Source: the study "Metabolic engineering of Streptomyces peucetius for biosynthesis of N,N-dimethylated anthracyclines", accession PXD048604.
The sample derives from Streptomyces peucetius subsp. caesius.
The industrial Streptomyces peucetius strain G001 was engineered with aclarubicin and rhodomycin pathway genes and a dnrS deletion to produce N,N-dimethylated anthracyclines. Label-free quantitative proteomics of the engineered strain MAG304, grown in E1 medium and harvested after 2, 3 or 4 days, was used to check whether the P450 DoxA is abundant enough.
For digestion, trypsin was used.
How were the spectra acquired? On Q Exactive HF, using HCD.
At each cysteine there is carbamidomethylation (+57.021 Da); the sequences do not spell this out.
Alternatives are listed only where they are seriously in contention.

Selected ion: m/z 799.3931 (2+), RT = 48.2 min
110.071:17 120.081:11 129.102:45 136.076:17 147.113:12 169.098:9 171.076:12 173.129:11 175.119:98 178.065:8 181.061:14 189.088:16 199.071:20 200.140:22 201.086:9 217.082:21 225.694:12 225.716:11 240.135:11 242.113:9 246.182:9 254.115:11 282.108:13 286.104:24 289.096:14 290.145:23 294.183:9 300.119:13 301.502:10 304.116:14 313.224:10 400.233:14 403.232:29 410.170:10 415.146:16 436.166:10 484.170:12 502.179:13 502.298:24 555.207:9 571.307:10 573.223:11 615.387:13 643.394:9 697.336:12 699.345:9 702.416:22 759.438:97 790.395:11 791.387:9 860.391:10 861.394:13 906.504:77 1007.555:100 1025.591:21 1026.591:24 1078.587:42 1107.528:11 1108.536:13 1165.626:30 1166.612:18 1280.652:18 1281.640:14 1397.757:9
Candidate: ESTDSATFGSLVIDR [almost certain]
Chemical formula: C67H108N18O27 | Explained intensity: 58% | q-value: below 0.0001 | Residues whose order the peaks leave open: E1-S2
Fragment matches:
110.071 17 ?
120.081 11 immonium F
129.102 45 ?
136.076 17 ?
147.113 12 ?
169.098 9 ?
171.076 12 ?
173.129 11 ?
175.119 98 y1+
178.065 8 ?
181.061 14 ?
189.088 16 a2+
199.071 20 b2-H2O+
200.140 22 ?
201.086 9 ?
217.082 21 b2+
225.694 12 ?
225.716 11 ?
240.135 11 ?
242.113 9 ?
246.182 9 ?
254.115 11 ?
282.108 13 ?
286.104 24 int(STD-H2O)
289.096 14 ?
290.145 23 y2+
294.183 9 ?
300.119 13 b3-H2O+
301.502 10 ?
304.116 14 int(STD)
313.224 10 ?
400.233 14 ?
403.232 29 y3+
410.170 10 ?
415.146 16 b4-H2O+
436.166 10 ?
484.170 12 ?
502.179 13 b5-H2O+
502.298 24 y4+
555.207 9 ?
571.307 10 ?
573.223 11 b6-H2O+
615.387 13 y5+
643.394 9 ?
697.336 12 ?
699.345 9 ?
702.416 22 y6+
759.438 97 y7+
790.395 11 parent-H2O++
791.387 9 ?
860.391 10 ?
861.394 13 ?
906.504 77 y8+
1007.555 100 y9+
1025.591 21 ?
1026.591 24 ?
1078.587 42 y10+
1107.528 11 ?
1108.536 13 ?
1165.626 30 y11+
1166.612 18 ?
1280.652 18 y12+
1281.640 14 ?
1397.757 9 ?